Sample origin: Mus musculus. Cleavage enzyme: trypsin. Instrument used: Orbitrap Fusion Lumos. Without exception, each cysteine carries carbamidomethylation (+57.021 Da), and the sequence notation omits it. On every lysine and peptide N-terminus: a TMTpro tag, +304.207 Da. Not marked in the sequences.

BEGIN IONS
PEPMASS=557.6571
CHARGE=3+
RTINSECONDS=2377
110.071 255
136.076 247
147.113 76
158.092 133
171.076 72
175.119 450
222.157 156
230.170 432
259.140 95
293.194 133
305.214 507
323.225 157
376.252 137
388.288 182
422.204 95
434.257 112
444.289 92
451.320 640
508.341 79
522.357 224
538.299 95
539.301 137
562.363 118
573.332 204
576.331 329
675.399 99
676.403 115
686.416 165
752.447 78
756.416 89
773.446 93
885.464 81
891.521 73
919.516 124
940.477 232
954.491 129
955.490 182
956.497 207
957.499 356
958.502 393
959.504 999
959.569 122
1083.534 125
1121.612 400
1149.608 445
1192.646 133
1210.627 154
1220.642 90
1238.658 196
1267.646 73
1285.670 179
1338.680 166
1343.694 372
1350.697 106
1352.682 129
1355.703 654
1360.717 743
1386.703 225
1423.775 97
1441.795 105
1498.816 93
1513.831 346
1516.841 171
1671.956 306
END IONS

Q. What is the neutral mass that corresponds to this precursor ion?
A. With 1.00728 as the proton mass, (m/z − 1.00728) × 3 = 1669.949 Da.

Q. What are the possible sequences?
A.
1. REISETEAK [near certain, 99%]

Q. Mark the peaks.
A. [(451.320, "y1+"), (305.214, "tag ion"), (1149.608, "b7+"), (1121.612, "a7+"), (522.357, "y2+"), (573.332, "b2-NH3+"), (686.416, "b3-NH3+"), (1192.646, "y8-H2O+"), (919.516, "b5+"), (562.363, "a2+"), (773.446, "b4-NH3+"), (1220.642, "b8+"), (752.447, "y4+"), (891.521, "a5+")]

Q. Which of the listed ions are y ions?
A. y1, y2 and y4.

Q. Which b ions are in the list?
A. b5, b7 and b8.

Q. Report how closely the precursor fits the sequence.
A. Compared with the calculated m/z (557.6571), the error amounts to -0.1 ppm.